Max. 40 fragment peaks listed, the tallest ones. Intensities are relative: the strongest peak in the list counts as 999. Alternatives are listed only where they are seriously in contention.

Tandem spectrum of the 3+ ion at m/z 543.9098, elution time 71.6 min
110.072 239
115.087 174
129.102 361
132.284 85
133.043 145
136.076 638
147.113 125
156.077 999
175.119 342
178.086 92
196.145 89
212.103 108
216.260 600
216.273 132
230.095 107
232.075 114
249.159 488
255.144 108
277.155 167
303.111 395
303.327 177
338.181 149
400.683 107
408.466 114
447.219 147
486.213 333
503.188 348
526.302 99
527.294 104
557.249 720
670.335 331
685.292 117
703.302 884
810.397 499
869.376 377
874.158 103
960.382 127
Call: SIHSYDPC(+57.02)IAC(+57.02)AVH
Conf.: 99%
Mods: carbamidomethylation on C8 and carbamidomethylation on C11
Molecular formula: C69H104N20O22S2
Calculated monoisotopic mass: 1628.7075 Da
Matched intensity: 56%
Bonds covered: 8 of 13
Source protein: Quinone-reactive Ni/Fe-hydrogenase large chain (NAMH_0575, B9L8N3)
Protein positions: 545-558
Peptide ends: one end was not made by the enzyme
Marked peaks:
mz,ion
110.072,H immonium
133.043,C(cam) immonium
136.076,Y immonium
156.077,y1
232.075,int(AC(+57.02))
255.144,y2
303.111,int(AC(+57.02)A)
338.181,b3
400.683,b7^2
486.213,y4
503.188,int(HSYD)
557.249,y5
670.335,y6
685.292,b6-H2O
703.302,b6
960.382,b8

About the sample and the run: Species of origin: Nautilia sp. PV-1. Sample details: strain: PV-1; material: cells; genome: NZ_CP026530. The peptides come from proteins digested with trypsin. Spectra were acquired on Q Exactive HF.